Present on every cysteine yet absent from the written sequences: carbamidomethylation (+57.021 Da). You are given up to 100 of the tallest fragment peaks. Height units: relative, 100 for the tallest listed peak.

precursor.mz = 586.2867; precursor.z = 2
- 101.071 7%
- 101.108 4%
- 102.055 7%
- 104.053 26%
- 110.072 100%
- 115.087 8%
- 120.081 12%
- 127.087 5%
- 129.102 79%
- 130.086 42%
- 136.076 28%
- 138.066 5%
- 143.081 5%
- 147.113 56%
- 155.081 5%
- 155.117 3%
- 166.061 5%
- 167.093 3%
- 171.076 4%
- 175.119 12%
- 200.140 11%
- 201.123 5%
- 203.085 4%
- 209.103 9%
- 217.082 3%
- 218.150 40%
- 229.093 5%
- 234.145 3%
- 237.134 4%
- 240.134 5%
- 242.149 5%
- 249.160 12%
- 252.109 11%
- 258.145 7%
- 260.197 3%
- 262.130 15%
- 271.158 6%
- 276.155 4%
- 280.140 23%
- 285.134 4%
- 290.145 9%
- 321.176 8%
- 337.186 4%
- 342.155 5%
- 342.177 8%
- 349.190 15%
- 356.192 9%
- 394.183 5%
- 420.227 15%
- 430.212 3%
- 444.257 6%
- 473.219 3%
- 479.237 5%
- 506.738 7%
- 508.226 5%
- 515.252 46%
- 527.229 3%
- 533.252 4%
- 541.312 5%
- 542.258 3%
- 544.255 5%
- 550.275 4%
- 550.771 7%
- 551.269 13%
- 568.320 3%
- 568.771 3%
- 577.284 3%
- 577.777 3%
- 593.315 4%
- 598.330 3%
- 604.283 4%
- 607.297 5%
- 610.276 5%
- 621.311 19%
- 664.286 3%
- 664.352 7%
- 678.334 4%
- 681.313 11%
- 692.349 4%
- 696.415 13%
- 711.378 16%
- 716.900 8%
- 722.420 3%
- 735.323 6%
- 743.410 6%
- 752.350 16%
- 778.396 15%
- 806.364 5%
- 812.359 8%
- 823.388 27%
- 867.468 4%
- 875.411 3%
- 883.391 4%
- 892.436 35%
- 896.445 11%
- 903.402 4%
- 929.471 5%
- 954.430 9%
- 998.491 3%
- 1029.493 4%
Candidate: AAHNNLMAMAK, 99%
Modifications: none
Bonds covered: 10 of 10
Precursor neutral mass: 1170.559 Da
Residues the ladder does not order: none
Peaks accounted for:
imm(K) 101.108
imm(M) 104.053
imm(H) 110.072
a2 115.087
y1-H2O 129.102
y1-NH3 130.086
b2 143.081
y1 147.113
y2-H2O 200.140
y2-NH3 201.123
int. MA 203.085
int. AH 209.103
y2 218.150
int. NN 229.093
int. HN 252.109
b3-H2O 262.130
b3 280.140
int. NNL 342.177
y3 349.190
b4 394.183
y4 420.227
int. NLMA 430.212
int. NNLM 473.219
int. HNNL 479.237
y9-NH3 2+ 506.738
b5 508.226
y9 2+ 515.252
y10-NH3 2+ 542.258
y10 2+ 550.771
y5 551.269
precursor-H2O 2+ 577.284
precursor-NH3 2+ 577.777
a6 593.315
b6-NH3 604.283
b6 621.311
y6 664.352
b7-NH3 735.323
b7 752.350
y7 778.396
b8-NH3 806.364
b8 823.388
y8-NH3 875.411
y8 892.436
b9 954.430
y9 1029.493

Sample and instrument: The protease used was trypsin. Spectra from Q Exactive HF-X.